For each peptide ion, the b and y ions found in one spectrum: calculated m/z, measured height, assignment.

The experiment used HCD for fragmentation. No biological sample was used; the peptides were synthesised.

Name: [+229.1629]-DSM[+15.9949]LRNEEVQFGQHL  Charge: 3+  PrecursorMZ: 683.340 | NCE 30
269.16 [100] y2
345.20 [20] b1
397.22 [2] y3
424.73 [2] b5++
454.24 [10] y4
546.27 [5] b7++
601.31 [7] y5
610.79 [22] b8++
660.33 [24] b9++
692.35 [32] b4
724.36 [49] b10++
729.37 [2] y6
797.89 [20] b11++
826.40 [29] b12++
828.44 [2] y7
890.43 [63] b13++

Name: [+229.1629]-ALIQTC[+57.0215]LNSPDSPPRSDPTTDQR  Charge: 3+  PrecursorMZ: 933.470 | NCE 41
175.12 [20] y1
301.21 [43] b1
303.18 [100] y2
414.29 [44] b2
418.20 [2] y3
519.25 [1] y4
527.38 [26] b3
635.31 [2] y11++
655.43 [17] b4
678.83 [8] y12++
717.35 [46] y6
756.48 [8] b5
916.51 [6] b6
919.41 [2] y8
1029.60 [2] b7
1041.53 [1] b17++
1143.64 [2] b8

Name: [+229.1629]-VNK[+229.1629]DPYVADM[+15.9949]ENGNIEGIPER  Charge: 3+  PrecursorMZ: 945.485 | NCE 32
175.12 [11] y1
329.24 [6] b1
400.77 [3] b3++
401.21 [20] y3
443.28 [3] b2
458.29 [100] b4++
506.81 [5] b5++
514.30 [2] y4
571.32 [18] y5
588.34 [26] b6++
637.88 [16] b7++
673.40 [8] b8++
700.36 [7] y6
730.91 [24] b9++
800.54 [1] b3
804.43 [2] b10++
813.45 [5] y7
915.57 [14] b4
927.49 [4] y8
984.51 [8] y9
1011.50 [2] b14++
1098.55 [9] y10
1132.57 [1] b16++
1175.68 [3] b6
1227.60 [6] y11
1274.75 [2] b7
1345.79 [1] b8
1374.63 [1] y12
1460.81 [2] b9
1560.70 [1] y14
1919.88 [1] y17

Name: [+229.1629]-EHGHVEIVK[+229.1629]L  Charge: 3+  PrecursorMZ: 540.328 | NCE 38
132.10 [3] y1
248.64 [3] b2++
277.15 [3] b3++
345.68 [100] b4++
359.21 [9] b1
395.21 [24] b5++
459.74 [71] b6++
489.36 [41] y2
496.27 [18] b2
516.28 [9] b7++
553.29 [43] b3
565.81 [2] b8++
588.43 [45] y3
690.35 [19] b4
701.51 [27] y4
830.55 [33] y5
918.46 [1] b6
929.62 [10] y6

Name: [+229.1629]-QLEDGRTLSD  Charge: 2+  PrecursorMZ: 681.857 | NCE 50
134.04 [10] y1
221.08 [25] y2
334.16 [3] y3
358.23 [100] b1
435.21 [1] y4
464.76 [3] b6++
471.31 [39] b2
591.31 [3] y5
600.36 [30] b3
648.33 [40] y6
715.38 [40] b4
763.36 [5] y7
772.40 [15] b5
892.40 [2] y8
1005.48 [2] y9

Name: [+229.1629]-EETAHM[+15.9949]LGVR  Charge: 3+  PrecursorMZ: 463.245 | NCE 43
175.12 [68] y1
274.19 [6] y2
296.17 [7] y5++
331.21 [57] y3
359.21 [49] b1
364.70 [2] y6++
399.20 [22] b5++
444.29 [57] y4
472.72 [2] b6++
488.26 [88] b2
589.30 [100] b3
591.33 [8] y5
660.34 [78] b4
797.40 [1] b5

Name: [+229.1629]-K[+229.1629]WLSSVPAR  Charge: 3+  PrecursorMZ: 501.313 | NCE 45
175.12 [100] y1
246.16 [5] y2
294.22 [29] b1++
343.21 [36] y3
387.26 [27] b2++
442.28 [9] y4
443.80 [31] b3++
487.32 [54] b4++
529.31 [11] y5
530.83 [50] b5++
580.37 [5] b6++
587.43 [12] b1
616.34 [34] y6
664.41 [1] b8++
729.43 [18] y7
773.51 [4] b2
915.50 [26] y8
973.62 [5] b4
1060.66 [4] b5

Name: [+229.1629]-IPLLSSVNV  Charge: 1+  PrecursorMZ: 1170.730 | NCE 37
232.13 [5] y2
343.25 [100] b1
440.31 [15] b2
553.39 [29] b3
666.48 [14] b4
753.51 [10] b5
828.48 [2] y8
840.54 [8] b6
939.61 [2] b7
1053.65 [1] b8

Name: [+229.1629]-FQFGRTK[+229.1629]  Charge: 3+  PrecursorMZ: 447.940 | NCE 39
345.73 [7] y4++
376.28 [87] y1
377.24 [51] b1
419.26 [16] y5++
433.25 [35] b5++
477.32 [94] y2
483.29 [23] y6++
505.30 [100] b2
652.37 [16] b3
709.39 [18] b4